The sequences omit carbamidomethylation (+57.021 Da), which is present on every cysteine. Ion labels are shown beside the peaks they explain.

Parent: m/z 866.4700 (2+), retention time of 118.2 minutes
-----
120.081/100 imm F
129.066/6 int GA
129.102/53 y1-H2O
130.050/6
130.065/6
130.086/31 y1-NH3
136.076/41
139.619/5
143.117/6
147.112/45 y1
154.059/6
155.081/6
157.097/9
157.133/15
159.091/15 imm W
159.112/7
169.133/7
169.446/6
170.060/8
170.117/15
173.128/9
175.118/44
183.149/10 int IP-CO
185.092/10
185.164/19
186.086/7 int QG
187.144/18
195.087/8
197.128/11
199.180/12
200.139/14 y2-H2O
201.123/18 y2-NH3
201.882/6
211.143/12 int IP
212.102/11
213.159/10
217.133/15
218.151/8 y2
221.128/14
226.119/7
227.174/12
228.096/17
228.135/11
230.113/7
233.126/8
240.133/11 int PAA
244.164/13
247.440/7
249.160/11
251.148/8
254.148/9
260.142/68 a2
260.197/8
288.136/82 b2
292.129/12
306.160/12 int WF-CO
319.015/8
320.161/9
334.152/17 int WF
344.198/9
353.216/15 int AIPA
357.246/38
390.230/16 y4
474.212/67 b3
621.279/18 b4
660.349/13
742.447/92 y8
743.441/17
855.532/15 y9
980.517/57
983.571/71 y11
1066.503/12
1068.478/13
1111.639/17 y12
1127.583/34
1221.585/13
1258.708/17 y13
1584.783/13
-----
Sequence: (carb)-MLWFQGAIPAAIATAK (90%)
Formula: C81H126N20O20S
Monoisotopic mass: 1730.9178 Da
Error: +4.4 ppm
Matched intensity: 55%
Residues the ladder does not order: M1-L2, G6-A7, P9-I12, A13-T14

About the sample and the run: Taxonomy: Homo sapiens. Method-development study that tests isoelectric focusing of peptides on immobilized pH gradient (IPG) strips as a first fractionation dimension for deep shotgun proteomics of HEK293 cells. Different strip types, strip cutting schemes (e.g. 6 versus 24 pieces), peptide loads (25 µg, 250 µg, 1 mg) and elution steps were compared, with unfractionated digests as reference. Sample details: run type: fraction series; strain: HEK293; material: cells; dose: 1 mg peptide; fraction: 06. Digestion was done with trypsin. The spectra were recorded with HCD fragmentation.